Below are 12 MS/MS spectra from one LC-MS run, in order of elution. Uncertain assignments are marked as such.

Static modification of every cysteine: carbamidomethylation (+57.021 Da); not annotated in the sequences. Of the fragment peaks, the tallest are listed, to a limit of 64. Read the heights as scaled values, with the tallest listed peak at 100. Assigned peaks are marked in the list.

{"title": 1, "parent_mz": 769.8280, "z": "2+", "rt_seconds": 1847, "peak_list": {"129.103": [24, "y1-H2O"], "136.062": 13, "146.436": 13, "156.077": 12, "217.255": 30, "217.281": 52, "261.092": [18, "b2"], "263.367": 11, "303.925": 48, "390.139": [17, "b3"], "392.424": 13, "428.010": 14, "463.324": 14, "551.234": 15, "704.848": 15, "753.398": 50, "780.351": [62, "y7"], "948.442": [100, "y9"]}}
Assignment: MEESNPAPTSCTSK, 90%
Molecular formula: C60H99N17O26S2 | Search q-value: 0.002 | Organism: Mus musculus | Measured neutral mass: 1537.641 Da

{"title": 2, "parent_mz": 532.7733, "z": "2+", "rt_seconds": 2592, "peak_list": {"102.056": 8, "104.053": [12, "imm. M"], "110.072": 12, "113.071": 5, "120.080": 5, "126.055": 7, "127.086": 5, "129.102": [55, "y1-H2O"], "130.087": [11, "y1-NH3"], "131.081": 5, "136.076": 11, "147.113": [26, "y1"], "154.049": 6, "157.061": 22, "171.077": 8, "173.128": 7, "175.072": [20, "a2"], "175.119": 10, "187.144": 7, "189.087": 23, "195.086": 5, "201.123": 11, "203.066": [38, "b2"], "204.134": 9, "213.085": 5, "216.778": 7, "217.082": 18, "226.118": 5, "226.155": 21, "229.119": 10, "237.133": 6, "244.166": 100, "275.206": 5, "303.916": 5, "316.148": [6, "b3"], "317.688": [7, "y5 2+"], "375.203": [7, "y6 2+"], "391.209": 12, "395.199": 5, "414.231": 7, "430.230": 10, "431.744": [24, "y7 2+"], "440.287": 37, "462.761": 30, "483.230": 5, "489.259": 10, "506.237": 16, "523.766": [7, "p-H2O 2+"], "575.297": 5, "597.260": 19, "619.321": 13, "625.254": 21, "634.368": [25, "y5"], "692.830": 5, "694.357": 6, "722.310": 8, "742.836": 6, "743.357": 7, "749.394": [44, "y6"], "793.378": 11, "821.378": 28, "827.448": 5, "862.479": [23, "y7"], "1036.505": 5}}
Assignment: DSLDLMSRK, 98%
Molecular formula: C43H77N13O16S | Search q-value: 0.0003 | Organism: Mus musculus | Measured neutral mass: 1063.532 Da

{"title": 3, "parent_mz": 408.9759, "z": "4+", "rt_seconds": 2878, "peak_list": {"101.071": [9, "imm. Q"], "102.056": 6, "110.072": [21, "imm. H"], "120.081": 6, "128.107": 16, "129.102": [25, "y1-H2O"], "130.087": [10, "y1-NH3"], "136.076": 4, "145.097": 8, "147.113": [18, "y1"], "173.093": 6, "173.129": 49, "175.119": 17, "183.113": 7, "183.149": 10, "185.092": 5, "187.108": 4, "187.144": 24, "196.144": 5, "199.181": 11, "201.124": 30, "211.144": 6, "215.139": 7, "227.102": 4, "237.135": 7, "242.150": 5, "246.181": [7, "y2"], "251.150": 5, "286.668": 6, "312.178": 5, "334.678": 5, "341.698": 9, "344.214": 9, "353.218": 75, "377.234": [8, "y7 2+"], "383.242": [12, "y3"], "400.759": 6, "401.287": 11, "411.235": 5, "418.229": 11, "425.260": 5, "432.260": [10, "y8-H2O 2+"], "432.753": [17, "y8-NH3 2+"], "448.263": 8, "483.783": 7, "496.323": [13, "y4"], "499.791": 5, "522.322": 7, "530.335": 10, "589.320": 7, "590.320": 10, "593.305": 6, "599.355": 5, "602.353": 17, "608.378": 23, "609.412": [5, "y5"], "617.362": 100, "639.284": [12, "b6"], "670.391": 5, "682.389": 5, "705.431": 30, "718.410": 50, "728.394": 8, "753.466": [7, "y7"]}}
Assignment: NTHTGQIQGSLIHVK, 99%
Molecular formula: C70H117N23O22 | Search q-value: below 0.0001 | Organism: Mus musculus | Measured neutral mass: 1631.874 Da

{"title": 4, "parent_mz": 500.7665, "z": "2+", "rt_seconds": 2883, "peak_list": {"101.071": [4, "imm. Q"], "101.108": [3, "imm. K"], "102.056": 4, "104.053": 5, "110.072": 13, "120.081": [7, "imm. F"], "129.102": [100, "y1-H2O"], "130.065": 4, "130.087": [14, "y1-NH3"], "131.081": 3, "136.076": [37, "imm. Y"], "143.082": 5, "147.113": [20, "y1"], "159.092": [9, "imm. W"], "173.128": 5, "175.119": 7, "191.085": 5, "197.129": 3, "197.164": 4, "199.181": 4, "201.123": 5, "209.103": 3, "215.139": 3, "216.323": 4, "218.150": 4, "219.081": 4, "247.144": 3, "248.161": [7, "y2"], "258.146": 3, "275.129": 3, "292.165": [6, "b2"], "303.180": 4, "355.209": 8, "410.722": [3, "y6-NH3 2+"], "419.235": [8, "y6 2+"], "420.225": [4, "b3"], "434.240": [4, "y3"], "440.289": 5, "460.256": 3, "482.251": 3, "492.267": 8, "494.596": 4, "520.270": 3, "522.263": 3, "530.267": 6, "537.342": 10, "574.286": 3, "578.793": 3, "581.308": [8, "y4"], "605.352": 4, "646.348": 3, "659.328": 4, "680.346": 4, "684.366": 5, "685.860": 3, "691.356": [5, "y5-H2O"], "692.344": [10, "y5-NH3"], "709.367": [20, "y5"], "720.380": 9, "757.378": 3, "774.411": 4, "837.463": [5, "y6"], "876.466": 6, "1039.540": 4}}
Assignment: YKQFWTK, 99%
Molecular formula: C50H69N11O11 | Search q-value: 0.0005 | Organism: Mus musculus | Measured neutral mass: 999.518 Da

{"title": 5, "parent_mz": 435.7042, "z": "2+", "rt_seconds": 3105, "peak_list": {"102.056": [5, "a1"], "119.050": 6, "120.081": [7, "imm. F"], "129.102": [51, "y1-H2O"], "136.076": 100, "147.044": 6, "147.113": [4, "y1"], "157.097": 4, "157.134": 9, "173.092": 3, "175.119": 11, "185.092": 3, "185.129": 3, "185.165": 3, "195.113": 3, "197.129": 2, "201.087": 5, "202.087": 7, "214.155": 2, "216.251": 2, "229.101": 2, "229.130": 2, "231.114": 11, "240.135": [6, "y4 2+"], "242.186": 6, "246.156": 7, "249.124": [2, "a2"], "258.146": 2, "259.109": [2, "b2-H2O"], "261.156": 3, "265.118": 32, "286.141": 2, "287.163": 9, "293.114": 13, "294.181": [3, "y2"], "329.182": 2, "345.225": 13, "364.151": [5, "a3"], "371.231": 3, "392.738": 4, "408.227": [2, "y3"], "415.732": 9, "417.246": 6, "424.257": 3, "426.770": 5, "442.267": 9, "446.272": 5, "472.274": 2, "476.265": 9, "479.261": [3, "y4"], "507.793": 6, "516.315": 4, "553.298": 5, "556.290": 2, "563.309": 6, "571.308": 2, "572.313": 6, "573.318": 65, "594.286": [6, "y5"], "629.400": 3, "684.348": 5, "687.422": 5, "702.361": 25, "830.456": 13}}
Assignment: EFDANFK, 90%
Molecular formula: C40H55N9O13 | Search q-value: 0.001 | Organism: Mus musculus | Measured neutral mass: 869.394 Da

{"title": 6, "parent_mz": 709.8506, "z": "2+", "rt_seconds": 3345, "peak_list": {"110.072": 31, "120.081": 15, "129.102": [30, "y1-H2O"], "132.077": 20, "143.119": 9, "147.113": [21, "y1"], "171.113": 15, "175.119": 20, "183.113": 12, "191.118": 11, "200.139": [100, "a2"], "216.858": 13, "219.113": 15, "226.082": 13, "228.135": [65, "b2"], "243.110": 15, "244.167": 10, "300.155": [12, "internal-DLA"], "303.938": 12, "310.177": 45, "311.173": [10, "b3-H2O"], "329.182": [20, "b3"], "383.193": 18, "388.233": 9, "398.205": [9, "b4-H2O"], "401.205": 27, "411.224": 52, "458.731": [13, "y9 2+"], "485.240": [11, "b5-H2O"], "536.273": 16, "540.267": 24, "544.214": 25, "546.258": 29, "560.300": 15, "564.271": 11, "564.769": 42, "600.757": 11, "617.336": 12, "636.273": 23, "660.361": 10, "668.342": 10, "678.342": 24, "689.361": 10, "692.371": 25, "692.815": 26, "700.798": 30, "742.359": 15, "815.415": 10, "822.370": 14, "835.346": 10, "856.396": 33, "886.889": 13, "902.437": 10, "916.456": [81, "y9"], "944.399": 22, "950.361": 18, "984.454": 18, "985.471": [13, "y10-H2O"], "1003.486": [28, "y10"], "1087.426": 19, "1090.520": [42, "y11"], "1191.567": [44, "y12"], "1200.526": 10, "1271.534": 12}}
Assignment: NLTSSPAMNGDLAK, 90%
Molecular formula: C58H99N17O22S | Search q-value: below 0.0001 | Organism: Mus musculus | Measured neutral mass: 1417.687 Da

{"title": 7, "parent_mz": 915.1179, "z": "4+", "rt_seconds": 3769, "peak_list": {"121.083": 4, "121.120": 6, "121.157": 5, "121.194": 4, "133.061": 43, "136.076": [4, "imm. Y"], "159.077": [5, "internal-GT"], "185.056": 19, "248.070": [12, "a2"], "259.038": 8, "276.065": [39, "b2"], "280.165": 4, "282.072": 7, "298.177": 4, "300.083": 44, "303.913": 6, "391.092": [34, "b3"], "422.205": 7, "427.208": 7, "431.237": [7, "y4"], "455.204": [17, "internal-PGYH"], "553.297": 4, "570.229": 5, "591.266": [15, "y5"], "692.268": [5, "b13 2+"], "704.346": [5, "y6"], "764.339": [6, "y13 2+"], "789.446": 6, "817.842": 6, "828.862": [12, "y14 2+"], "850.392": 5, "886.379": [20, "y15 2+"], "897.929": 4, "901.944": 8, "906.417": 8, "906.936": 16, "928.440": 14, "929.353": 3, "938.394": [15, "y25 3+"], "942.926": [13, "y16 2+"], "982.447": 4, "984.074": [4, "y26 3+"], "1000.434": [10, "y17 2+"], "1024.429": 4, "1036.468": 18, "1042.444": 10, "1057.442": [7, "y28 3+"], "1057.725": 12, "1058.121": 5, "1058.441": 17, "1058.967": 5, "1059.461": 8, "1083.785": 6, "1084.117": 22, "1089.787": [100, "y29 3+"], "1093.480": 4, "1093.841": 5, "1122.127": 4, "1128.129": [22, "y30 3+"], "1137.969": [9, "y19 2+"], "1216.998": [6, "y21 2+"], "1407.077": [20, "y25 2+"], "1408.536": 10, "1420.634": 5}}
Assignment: DCDPGYHPGPEGTCDDIDECREYGSAICGAQR, 90%
Molecular formula: C146H217N45O58S4 | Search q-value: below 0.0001 | Organism: Mus musculus | Measured neutral mass: 3656.442 Da

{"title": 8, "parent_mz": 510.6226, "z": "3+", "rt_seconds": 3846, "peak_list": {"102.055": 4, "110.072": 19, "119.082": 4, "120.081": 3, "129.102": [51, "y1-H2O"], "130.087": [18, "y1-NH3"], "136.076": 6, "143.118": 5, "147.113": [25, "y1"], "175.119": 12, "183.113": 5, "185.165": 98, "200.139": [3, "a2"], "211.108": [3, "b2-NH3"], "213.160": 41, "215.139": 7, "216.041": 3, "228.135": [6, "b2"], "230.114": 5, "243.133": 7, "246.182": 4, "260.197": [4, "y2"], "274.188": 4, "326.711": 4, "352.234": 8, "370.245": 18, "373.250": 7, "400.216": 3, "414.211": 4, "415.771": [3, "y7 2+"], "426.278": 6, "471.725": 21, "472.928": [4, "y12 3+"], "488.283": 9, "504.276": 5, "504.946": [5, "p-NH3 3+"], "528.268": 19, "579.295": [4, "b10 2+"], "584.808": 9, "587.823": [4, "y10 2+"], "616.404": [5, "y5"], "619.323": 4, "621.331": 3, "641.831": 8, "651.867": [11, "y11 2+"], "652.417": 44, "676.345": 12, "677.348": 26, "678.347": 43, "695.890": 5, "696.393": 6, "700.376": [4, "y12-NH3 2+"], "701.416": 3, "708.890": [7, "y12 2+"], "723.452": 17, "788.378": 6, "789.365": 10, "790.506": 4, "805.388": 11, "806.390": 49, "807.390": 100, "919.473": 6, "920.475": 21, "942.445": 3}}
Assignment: LNKDNDTLKDLLK, 90%
Molecular formula: C66H116N18O23 | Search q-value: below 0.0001 | Organism: Mus musculus | Measured neutral mass: 1528.846 Da

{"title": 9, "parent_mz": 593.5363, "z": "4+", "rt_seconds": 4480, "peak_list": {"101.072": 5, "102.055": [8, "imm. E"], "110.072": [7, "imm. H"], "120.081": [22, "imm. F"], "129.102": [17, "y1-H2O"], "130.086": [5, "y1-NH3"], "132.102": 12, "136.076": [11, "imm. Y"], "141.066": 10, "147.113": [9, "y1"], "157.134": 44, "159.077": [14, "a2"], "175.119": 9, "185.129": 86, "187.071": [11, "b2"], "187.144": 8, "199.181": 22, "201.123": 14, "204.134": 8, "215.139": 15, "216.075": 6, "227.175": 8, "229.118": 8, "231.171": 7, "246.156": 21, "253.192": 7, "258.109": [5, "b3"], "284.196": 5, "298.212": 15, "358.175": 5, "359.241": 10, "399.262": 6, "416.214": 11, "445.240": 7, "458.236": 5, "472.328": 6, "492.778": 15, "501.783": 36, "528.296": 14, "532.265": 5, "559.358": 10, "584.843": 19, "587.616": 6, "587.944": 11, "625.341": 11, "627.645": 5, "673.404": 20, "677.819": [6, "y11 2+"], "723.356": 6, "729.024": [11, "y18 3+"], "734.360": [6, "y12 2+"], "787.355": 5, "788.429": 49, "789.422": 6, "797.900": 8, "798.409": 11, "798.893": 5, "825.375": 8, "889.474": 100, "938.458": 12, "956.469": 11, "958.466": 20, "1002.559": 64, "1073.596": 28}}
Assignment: GEAVRDFEIIDNHDYSYTVK, 90%
Molecular formula: C105H155N27O36 | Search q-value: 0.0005 | Organism: Mus musculus | Measured neutral mass: 2370.116 Da
Apparently also in the isolation window: IALTDNSLIAR, 2+, precursor 593.84. Ions: 175.119 (y1) | 185.129 (b2) | 246.156 (y2) | 298.212 (b3) | 359.241 (y3) | 399.262 (b4) | 472.328 (y4) | 559.358 (y5) | 673.404 (y6) | 788.429 (y7) | 889.474 (y8) | 1002.559 (y9) | 1073.596 (y10)

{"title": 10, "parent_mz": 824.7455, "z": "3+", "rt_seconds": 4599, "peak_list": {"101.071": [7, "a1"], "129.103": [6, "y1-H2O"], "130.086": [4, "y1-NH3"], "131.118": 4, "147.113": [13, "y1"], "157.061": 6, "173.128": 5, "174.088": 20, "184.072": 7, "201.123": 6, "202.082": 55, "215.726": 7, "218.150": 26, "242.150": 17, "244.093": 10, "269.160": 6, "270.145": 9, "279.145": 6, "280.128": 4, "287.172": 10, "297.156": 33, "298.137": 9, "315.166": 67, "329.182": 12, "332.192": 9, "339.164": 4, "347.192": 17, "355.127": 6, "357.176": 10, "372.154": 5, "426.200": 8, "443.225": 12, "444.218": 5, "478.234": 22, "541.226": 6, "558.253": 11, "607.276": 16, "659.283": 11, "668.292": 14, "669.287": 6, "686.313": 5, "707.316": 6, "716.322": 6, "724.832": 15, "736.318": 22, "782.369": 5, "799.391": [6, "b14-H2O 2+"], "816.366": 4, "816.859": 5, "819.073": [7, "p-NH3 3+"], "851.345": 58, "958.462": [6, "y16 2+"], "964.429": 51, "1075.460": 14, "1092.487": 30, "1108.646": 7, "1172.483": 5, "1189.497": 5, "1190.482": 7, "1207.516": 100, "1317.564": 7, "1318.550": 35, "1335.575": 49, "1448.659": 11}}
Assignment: QMIAIADENQNHHLEPEEILK, 60%
Measured neutral mass: 2471.215 Da

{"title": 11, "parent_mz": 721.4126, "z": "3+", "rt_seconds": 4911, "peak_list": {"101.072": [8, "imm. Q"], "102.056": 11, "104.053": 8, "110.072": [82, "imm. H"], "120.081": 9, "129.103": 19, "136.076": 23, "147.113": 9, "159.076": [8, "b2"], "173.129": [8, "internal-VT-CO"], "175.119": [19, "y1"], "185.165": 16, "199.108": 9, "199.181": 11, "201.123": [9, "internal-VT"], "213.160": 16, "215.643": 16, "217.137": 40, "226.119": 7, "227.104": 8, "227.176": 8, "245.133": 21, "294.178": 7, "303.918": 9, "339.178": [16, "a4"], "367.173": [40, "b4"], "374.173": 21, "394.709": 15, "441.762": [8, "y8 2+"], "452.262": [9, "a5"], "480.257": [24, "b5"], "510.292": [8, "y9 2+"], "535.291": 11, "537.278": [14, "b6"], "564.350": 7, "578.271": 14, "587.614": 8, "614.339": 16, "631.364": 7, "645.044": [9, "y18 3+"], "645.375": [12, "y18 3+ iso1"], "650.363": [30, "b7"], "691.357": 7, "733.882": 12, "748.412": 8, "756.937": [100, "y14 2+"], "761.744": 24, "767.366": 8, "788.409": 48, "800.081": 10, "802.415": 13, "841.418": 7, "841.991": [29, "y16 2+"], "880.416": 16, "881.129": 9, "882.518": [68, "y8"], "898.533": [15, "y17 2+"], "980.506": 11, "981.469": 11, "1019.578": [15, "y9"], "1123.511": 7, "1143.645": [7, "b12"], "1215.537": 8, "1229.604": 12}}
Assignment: SAAHIGLPPVTVHPGQALQLR, 90%
Molecular formula: C97H160N30O26 | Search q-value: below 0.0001 | Organism: Mus musculus | Measured neutral mass: 2161.216 Da
Apparently also in the isolation window: MLEIDPQKVNIHGGAVSLGHPIGMSGAR, 4+, precursor 721.88. Ions: 245.133 (b2) | 374.173 (b3) | 578.271 (y6) | 691.357 (y7) | 788.409 (y8)

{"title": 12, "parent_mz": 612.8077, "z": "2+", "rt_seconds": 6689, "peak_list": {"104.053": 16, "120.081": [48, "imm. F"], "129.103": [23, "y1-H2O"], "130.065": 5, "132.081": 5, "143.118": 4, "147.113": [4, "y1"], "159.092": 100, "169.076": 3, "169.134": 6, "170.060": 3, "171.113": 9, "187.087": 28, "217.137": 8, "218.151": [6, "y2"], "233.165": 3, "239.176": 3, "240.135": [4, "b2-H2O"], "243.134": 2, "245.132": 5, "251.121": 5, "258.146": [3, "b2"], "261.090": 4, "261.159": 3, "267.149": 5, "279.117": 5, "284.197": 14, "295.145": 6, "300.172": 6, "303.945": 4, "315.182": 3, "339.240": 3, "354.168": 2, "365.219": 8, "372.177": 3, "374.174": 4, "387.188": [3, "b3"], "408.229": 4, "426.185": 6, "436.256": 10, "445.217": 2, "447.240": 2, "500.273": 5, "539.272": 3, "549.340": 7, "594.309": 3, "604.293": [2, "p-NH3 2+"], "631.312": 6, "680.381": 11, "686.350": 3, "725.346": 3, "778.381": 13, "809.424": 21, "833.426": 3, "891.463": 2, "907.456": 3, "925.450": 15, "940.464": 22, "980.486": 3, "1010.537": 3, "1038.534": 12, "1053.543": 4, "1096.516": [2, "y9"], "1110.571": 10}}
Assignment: KEEFSEKEAK, 90%
Molecular formula: C53H85N13O20 | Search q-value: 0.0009 | Organism: Mus musculus | Measured neutral mass: 1223.601 Da
Apparently also in the isolation window: LGLMEMIAFAK, 2+, precursor 612.33. Ions: 171.113 (b2) | 284.197 (b3) | 365.219 (y3) | 436.256 (y4) | 549.340 (y5) | 680.381 (y6) | 809.424 (y7) | 940.464 (y8) | 1053.543 (y9) | 1110.571 (y10)

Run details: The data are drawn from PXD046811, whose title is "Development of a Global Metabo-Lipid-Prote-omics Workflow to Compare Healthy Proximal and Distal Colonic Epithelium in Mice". The sample under study is from Mus musculus. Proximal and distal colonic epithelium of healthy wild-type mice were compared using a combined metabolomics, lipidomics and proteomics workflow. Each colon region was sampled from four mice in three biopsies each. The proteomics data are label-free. The digesting enzyme was trypsin. Measured on Q Exactive HF-X (HCD).